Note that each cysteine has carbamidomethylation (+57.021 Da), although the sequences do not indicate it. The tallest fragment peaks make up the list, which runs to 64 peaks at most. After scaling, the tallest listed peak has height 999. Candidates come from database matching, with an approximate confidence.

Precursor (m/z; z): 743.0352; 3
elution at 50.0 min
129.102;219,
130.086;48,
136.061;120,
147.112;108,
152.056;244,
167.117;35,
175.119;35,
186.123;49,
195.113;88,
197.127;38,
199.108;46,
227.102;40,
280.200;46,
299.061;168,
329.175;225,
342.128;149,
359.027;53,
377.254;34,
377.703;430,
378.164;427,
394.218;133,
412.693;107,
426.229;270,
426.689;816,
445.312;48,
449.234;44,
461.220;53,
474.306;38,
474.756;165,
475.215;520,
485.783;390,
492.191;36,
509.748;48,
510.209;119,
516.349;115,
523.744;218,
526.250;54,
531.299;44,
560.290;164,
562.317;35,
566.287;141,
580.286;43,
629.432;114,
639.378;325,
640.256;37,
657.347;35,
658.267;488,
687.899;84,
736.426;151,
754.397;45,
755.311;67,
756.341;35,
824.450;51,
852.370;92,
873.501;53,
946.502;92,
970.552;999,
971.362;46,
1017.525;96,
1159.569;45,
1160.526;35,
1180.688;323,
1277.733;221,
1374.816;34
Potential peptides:
1) GPRT[+79.9663]PS[+79.9663]PPPPIPEDIALGKK (prob. 99%)
PTMs: phosphorylation on T4 and phosphorylation on S6
Molecular formula: C94H157N25O33P2
Calculated mass: 2226.0851 Da
Backbone bonds with an ion: 11 of 19
Source protein: Zinc finger CCCH domain-containing protein 13 (ZC3H13, Q5T200)
Protein's organism: Homo sapiens
Precursor neutral mass: 2226.084 Da
Residues the ladder does not order: G1-T4, P5-S6, P10-I11, E13-D14, L17-K19
Peak labels: 147.112 y1 +K | 445.312 y4 +LGK | 516.349 y5 +A | 629.432 y6 +I | 873.501 y8 +ED | 970.552 y9 +P | 485.783 y9^2+ | 1180.688 y11 +PI | 1277.733 y12 +P | 639.378 y12^2+ | 687.899 y13^2+ +P | 736.426 y14^2+ +P | 492.191 b4 | 129.102 y1-H2O | 130.086 y1-NH3 | 394.218 b4-H3PO4 | 658.267 b6-H3PO4 | 378.164 b7-H3PO4^2+ | 852.370 b8-H3PO4 | 426.689 b8-H3PO4^2+ | 475.215 b9-H3PO4^2+ | 523.744 b10-H3PO4^2+ | 1159.569 b11-H3PO4 | 580.286 b11-H3PO4^2+ | 167.117 internal PP-CO | 186.123 internal GK | 195.113 internal PP | 199.108 internal PE-CO | 227.102 internal PE | 342.128 internal PED | 526.250 internal PEDIA

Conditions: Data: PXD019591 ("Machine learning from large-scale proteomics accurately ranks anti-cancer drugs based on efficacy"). The sample under study is from Homo sapiens. Sample details: material: cancer cell line. Digestion: trypsin. Peptides were fragmented with HCD and the spectra were recorded on Q Exactive Plus.